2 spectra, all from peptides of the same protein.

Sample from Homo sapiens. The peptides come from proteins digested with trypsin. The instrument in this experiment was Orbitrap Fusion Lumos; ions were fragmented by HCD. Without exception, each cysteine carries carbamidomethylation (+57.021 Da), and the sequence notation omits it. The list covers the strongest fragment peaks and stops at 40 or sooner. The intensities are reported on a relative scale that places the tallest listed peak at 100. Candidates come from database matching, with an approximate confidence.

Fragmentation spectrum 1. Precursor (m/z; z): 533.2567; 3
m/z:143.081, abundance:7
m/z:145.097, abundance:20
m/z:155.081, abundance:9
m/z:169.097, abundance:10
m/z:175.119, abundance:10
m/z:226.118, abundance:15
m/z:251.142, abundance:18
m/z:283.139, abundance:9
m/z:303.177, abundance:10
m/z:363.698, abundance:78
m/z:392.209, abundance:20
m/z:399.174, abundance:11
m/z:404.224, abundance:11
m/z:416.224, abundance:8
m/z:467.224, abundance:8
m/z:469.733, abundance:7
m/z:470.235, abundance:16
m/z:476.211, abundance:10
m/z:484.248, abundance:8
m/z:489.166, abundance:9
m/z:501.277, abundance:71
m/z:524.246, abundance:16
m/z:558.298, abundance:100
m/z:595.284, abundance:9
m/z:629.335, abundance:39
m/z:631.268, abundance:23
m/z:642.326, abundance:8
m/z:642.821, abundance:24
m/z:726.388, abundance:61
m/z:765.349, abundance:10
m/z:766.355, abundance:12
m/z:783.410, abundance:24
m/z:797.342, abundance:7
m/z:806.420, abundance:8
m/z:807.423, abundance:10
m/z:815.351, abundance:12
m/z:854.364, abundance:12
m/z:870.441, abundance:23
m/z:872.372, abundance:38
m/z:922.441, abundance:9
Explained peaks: y_1 +R (175.119); y_3 +GA (303.177); y_4 +T (404.224); y_5 +P (501.277); y_5²⁺ (251.142); y_6 +G (558.298); y_7 +A (629.335); y_8 +P (726.388); y_8²⁺ (363.698); y_9 +G (783.410); y_9²⁺ (392.209); y_10 +S (870.441); y_11²⁺ +P (484.248); b_7 (631.268); b_9 +PS (815.351); b_10 +G (872.372); b_3-H2O (283.139); b_9-H2O (797.342); b_9-H2O²⁺ (399.174); b_10-H2O (854.364); b_11-H2O²⁺ (476.211); GP internal (155.081); PA internal (169.097); GPA internal (226.118); PSGPAG internal (467.224)
Proposed peptides: {"GDKGESGPSGPAGPTGAR": "99%"}

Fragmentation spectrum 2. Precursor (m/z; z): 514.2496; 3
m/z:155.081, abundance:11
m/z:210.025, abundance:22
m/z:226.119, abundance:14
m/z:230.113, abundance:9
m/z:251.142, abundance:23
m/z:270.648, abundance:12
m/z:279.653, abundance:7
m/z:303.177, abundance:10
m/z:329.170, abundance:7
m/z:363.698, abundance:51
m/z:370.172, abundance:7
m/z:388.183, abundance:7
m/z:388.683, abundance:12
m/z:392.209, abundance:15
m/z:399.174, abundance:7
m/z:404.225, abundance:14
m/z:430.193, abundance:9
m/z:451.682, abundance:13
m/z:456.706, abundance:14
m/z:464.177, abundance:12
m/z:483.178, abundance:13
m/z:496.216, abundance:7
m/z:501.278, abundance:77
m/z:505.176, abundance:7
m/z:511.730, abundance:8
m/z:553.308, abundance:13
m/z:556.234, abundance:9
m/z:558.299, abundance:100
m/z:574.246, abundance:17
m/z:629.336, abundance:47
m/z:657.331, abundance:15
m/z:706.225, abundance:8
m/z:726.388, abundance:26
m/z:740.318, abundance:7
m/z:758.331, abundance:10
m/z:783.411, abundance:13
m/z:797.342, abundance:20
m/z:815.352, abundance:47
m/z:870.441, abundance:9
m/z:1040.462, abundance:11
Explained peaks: y_3 +GAR (303.177); y_4 +T (404.225); y_5 +P (501.278); y_5²⁺ (251.142); y_6 +G (558.299); y_6²⁺ (279.653); y_7 +A (629.336); y_8 +P (726.388); y_8²⁺ (363.698); y_9 +G (783.411); y_9²⁺ (392.209); y_10 +S (870.441); b_4 (430.193); b_6 +SG (574.246); b_8 +PS (758.331); b_9 +G (815.352); b_10²⁺ +P (456.706); b_12 +AG (1040.462); y_6-H2O²⁺ (270.648); b_2-H2O (226.119); b_6-H2O (556.234); b_8-H2O (740.318); b_9-H2O (797.342); b_9-H2O²⁺ (399.174); b_12-H2O²⁺ (511.730); GP internal (155.081); TGA internal (230.113)
Proposed peptides: {"DKGESGPSGPAGPTGAR": "99%"}

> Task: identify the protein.
Collagen alpha-1(I) chain (COL1A1, P02452).

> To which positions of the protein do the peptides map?
GDKGESGPSGPAGPTGAR (779-796), DKGESGPSGPAGPTGAR (780-796).

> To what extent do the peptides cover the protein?
1% coverage, from 18 of 1464 residues.